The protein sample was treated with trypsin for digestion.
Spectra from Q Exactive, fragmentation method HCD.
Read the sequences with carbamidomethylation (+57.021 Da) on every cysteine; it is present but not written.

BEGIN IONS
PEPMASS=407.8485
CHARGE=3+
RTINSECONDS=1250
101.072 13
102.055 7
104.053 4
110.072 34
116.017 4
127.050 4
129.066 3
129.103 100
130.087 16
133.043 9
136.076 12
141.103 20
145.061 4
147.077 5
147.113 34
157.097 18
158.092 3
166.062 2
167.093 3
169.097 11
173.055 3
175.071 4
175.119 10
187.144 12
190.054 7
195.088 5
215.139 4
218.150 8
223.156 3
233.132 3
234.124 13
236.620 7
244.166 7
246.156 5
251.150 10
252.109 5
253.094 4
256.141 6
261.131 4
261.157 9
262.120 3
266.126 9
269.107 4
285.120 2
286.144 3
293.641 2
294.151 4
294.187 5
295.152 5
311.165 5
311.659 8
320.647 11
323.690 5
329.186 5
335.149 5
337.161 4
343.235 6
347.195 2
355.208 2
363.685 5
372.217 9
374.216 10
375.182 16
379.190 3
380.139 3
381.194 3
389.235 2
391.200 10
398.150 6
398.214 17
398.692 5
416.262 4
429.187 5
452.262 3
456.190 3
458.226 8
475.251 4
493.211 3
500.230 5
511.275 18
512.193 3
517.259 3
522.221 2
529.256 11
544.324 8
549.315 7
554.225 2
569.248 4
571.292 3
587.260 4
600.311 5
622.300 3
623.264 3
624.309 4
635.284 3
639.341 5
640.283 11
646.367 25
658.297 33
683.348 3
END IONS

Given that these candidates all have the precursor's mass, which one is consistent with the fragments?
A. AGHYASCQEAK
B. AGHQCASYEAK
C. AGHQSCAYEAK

The answer is AGHYASCQEAK, option A. Matching b and y ions: 10 for A, 6 for B and 5 for C.

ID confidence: 99%
Fragment annotation:
ion	m/z
a2	101.07
immonium E	102.06
immonium H	110.07
b2	129.07
y1-H2O	129.10
y1-NH3	130.09
immonium C(cam)	133.04
immonium Y	136.08
y1	147.11
y2	218.15
b3	266.13
y3-H2O	329.19
y3	347.20
b4	429.19
y4-NH3	458.23
y4	475.25
b5	500.23
b6-H2O	569.25
b6	587.26
y5	635.28